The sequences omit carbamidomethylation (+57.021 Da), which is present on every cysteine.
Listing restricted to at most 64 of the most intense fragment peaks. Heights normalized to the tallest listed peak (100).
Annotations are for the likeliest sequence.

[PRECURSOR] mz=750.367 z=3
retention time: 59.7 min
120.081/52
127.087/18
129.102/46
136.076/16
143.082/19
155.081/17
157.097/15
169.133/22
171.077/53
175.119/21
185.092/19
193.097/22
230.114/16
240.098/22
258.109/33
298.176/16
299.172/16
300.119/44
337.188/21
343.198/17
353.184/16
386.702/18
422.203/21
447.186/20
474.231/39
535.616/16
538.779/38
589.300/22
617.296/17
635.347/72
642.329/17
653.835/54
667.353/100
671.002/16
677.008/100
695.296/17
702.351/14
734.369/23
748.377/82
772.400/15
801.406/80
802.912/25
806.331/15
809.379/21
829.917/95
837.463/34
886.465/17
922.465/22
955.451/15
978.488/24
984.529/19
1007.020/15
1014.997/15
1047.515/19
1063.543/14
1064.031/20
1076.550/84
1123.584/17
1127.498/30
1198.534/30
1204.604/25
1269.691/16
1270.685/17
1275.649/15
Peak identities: y1-H2O at 129.102 | imm(Y) at 136.076 | a2 at 193.097 | int TGA at 230.114 | int P[Oxidation]GS-H2O at 240.098 | int P[Oxidation]GS at 258.109 | y7-H2O^2 at 299.172 | y12^2 at 538.779 | y24^3 at 677.008 | y17^2 at 702.351 | y19^2 at 801.406 | y20^2 at 829.917 | y21^2 at 886.465 | y12 at 1076.550 | y14 at 1204.604 | y15 at 1275.649
Putative IDs:
- GYP[Oxidation]GSIGPTGAAGAP[Oxidation]GPHGSVGPAGK (speculative)
- GYP[Oxidation]GSIGPTGAAGAPGP[Oxidation]HGSVGPAGK (speculative)
- GYP[Oxidation]GSIGPTGAAGAPGPHGSVGP[Oxidation]AGK (speculative)
The site of the modification is ambiguous.
Precursor neutral mass: 2248.079 Da

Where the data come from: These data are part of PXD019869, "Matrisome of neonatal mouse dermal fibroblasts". Taxon: Mus musculus. Sample details: material: extracellular matrix deposited by neonatal dermal fibroblasts; genotype: Spag17 heterozygous; extract: decellularized matrix, urea solubilized, deglycosylated, Lys-C/trypsin digest. Protein cleavage by trypsin. Instrument: LTQ Orbitrap Velos.